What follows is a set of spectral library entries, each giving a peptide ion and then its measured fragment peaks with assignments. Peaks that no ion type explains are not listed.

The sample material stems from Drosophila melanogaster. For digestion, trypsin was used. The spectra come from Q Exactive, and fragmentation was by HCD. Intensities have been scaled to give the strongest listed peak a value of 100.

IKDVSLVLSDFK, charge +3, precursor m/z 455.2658
-----
[120.08,33.5] F immonium
[129.10,53.2] y1-H2O
[130.09,16.0] y1-NH3
[147.11,36.8] y1
[173.13,12.9] internal SL-CO
[185.16,17.7] internal LV-CO
[187.11,8.5] internal VS
[201.12,10.1] internal SL
[203.07,4.1] internal SD
[213.16,8.9] internal LV
[215.10,6.0] internal DV
[242.19,5.9] b2
[244.13,7.8] internal KD
[276.17,10.7] y2-H2O
[284.12,8.7] internal DVS-H2O
[294.18,100.0] y2
[298.14,13.8] internal LSD-H2O
[300.19,3.8] internal VSL
[302.13,6.8] internal DVS
[305.16,3.6] y5²⁺
[316.15,23.3] internal LSD
[339.20,3.9] b3-H2O
[343.20,4.8] internal KDV
[357.21,16.8] b3
[409.21,25.9] y3
[415.22,9.9] internal DVSL
[430.23,5.9] internal KDVS
[478.23,5.7] y4-H2O
[496.24,63.3] y4
[515.32,4.0] a5
[525.30,10.5] b5-H2O
[543.31,22.2] b5
[591.31,8.5] y5-H2O
[609.32,78.1] y5
[628.40,7.1] a6
[638.39,7.3] b6-H2O
[656.40,30.2] b6
[708.39,19.0] y6
[755.47,6.9] b7
-----
Match confidence: 0.98

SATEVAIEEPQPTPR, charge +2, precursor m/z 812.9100
-----
[101.07,12.3] Q immonium
[131.08,9.4] a2
[159.08,12.4] b2
[175.12,13.1] y1
[213.09,13.7] internal TE-H2O
[226.12,12.3] internal PQ
[231.10,24.5] internal TE
[242.11,26.0] b3-H2O
[255.15,10.1] y2-NH3
[260.12,12.6] b3
[272.17,15.9] y2
[330.17,14.4] internal TEV
[337.15,18.9] internal EPQ-H2O
[355.16,9.1] internal EPQ
[371.16,42.2] b4-H2O
[389.17,27.4] b4
[401.20,11.0] internal ATEV
[470.22,17.8] b5-H2O
[470.27,17.4] y4
[488.24,13.3] b5
[541.26,21.2] b6-H2O
[559.27,15.2] b6
[695.38,98.3] y6
[824.43,39.4] y7
[935.46,6.6] y8-H2O
[953.47,81.0] y8
[1066.55,64.6] y9
[1137.59,100.0] y10
[1236.66,23.3] y11
-----
Match confidence: 0.99